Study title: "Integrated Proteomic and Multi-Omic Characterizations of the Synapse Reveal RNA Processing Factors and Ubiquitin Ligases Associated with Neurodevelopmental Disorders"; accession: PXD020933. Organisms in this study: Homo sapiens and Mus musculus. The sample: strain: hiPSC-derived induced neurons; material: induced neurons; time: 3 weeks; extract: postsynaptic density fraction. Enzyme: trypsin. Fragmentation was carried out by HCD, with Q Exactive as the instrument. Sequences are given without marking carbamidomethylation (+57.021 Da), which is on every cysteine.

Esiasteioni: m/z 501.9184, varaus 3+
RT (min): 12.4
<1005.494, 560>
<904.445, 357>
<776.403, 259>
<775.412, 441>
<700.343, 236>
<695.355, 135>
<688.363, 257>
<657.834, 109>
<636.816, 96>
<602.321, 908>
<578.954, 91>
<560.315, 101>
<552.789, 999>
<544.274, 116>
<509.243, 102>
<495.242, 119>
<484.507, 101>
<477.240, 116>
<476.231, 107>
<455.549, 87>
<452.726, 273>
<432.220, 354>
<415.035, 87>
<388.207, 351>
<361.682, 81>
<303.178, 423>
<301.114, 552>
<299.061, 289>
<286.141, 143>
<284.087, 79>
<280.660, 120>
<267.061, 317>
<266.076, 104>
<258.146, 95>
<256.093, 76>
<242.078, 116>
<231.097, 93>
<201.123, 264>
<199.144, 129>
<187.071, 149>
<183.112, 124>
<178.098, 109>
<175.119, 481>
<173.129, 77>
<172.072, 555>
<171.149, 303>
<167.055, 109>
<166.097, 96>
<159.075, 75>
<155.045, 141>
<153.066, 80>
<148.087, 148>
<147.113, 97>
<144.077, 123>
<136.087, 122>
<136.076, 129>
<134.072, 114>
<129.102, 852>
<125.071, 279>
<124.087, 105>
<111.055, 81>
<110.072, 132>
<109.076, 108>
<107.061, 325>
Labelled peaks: a2 at 144.077 | b2-NH3 at 155.045 | int GE-CO at 159.075 | int VV-CO at 171.149 | b2 at 172.072 | int VT-CO at 173.129 | y1 at 175.119 | int VT-H2O at 183.112 | int GE at 187.071 | int VV at 199.144 | int VT at 201.123 | int TE at 231.097 | int KE at 258.146 | y4^2 at 280.660 | b3-NH3 at 284.087 | int GEV at 286.141 | b3 at 301.114 | y2 at 303.178 | y6^2 at 388.207 | y3 at 432.220 | y7^2 at 452.726 | y9-NH3^2 at 544.274 | y9^2 at 552.789 | y4 at 560.315 | y10^2 at 602.321 | y11-H2O^2 at 657.834 | y12^2 at 695.355 | y6 at 775.412 | y7 at 904.445 | y8 at 1005.494
Matches:
  NGEVVTESQKEQR (99%)
PTMs: none
Elemental formula: C60H102N20O25
Calculated mass: 1502.7325 Da
Explained intensity: 61%
Cleavages seen: 11 of 12
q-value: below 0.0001
From protein: Peripherin (PRPH, P41219)
Protein positions: 447-459
Precursor neutral mass: 1502.733 Da